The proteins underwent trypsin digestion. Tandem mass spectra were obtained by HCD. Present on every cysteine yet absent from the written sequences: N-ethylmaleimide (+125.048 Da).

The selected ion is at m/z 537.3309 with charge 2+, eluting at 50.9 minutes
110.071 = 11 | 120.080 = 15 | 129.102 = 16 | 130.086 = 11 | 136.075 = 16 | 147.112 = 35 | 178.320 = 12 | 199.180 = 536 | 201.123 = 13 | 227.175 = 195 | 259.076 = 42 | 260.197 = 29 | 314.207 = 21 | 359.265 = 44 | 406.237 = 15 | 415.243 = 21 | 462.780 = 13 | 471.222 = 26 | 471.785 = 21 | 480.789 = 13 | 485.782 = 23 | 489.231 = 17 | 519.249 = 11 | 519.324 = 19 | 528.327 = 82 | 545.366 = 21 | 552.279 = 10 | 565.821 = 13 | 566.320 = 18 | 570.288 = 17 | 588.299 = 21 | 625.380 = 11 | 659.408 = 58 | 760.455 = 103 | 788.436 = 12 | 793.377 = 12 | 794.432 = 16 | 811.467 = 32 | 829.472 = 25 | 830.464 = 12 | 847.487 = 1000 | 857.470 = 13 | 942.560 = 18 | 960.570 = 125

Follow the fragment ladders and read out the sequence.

The precursor is at m/z 537.3309, its charge is 2+, and its neutral mass is 1072.647 Da.

From a start of water plus a proton (19.018), the y ions read from the C-terminal end:
y1 147.112: +128.094 = K
y2 260.197: +113.085 = L/I
y3 359.265: +99.068 = V
y5 545.366: +186.101 = a gap, perhaps S + V
y6 659.408: +114.042 = N
y7 760.455: +101.047 = T
y8 847.487: +87.032 = S
y9 960.570: +113.083 = L/I
What is left from the last y ion to MH+: 113.08 = L/I

b series, reading in from the N-terminus, initial value a proton (1.007):
b2 227.175: +226.168 = maybe L/I + L/I
b3 314.207: +87.032 = S

Partial sequence: LLSTN[186.101]VLK. L is written for L/I.

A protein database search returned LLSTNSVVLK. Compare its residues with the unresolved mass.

SV weighs 186.100, for the gap of 186.101.
Whole peptide: calculated 1072.649 Da, measured 1072.647.

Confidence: 99%
Interpreted peaks: 847.487 y8; 199.180 a2; 227.175 b2; 960.570 y9; 760.455 y7; 528.327 precursor-H2O^2; 659.408 y6; 359.265 y3; 147.112 y1; 260.197 y2; 829.472 y8-H2O; 415.243 y8-H2O^2; 314.207 b3; 545.366 y5; 471.785 y9-H2O^2; 942.560 y9-H2O; 129.102 y1-H2O; 201.123 int LS; 480.789 y9^2; 830.464 y8-NH3; 130.086 y1-NH3